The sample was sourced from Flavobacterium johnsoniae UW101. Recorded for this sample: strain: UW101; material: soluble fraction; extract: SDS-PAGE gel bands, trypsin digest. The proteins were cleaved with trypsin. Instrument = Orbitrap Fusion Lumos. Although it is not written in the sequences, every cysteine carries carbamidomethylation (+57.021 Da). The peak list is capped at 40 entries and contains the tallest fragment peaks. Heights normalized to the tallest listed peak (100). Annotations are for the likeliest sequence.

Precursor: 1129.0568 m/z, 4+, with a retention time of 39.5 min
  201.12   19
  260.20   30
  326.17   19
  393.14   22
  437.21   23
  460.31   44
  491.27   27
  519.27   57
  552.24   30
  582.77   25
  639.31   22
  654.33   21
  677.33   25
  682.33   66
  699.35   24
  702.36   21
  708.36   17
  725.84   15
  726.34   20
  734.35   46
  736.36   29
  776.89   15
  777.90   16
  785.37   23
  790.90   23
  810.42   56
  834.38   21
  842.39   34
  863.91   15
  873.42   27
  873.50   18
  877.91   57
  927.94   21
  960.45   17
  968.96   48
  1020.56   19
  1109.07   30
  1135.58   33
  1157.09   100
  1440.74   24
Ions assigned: none made
Proposed peptides: no confident match
Precursor neutral mass: 4512.198 Da